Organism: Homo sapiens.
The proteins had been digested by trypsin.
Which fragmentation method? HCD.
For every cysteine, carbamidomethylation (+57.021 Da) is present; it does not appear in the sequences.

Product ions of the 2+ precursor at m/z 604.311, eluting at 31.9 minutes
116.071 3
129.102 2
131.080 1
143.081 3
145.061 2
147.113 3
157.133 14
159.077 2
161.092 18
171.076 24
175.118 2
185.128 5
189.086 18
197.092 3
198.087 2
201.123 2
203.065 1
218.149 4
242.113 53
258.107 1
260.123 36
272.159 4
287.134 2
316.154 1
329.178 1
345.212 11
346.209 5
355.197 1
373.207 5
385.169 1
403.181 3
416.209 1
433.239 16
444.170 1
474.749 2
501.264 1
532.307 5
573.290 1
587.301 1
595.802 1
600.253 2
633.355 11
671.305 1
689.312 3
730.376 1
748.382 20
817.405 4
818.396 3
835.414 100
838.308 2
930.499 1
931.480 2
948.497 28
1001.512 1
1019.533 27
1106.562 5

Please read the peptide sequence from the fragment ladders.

Given a precursor m/z of 604.311 and a charge of 2+, the neutral mass equals 1206.607 Da.

For the y series, read from the C-terminus and start from water plus a proton (19.018):
y1 147.113: +128.095 = K
y2 218.149: +71.036 = A
y3 346.209: +128.060 = Q
y4 433.239: +87.030 = S
y5 532.307: +99.068 = V
y6 633.355: +101.048 = T
y7 748.382: +115.027 = D
y8 835.414: +87.032 = S
y9 948.497: +113.083 = L/I
y10 1019.533: +71.036 = A
y11 1106.562: +87.029 = S
From the end of the y ladder to the whole peptide (MH+): 101.05 = T

b series, read from the N-terminus, beginning at a proton (1.007):
b2 189.086: +188.079 = maybe G + M, or S + T; order not shown
b3 260.123: +71.037 = A
b4 373.207: +113.084 = L/I

The peptide comes out as TSAISDTVSQAK, calculated mass 1206.609 Da. The mass differences alone cannot distinguish L from I.

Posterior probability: 99%
Peak identities:
147.113  y_1 +K
218.149  y_2 +A
346.209  y_3 +Q
433.239  y_4 +S
532.307  y_5 +V
633.355  y_6 +T
748.382  y_7 +D
835.414  y_8 +S
948.497  y_9 +I
474.749  y_9++
1019.533  y_10 +A
1106.562  y_11 +S
189.086  b_2 +TS
260.123  b_3 +A
373.207  b_4 +I
129.102  y_1-H2O
201.123  y_2-NH3
329.178  y_3-NH3
416.209  y_4-NH3
730.376  y_7-H2O
817.405  y_8-H2O
501.264  y_10-H2O++
171.076  b_2-H2O
242.113  b_3-H2O
355.197  b_4-H2O
161.092  a_2
345.212  a_4
595.802  precursor-NH3++
131.080  internal-SA-CO
157.133  internal-AI-CO
159.077  internal-SA
185.128  internal-AI
203.065  internal-SD
272.159  internal-SAI
287.134  internal-SQA
403.181  internal-SDTV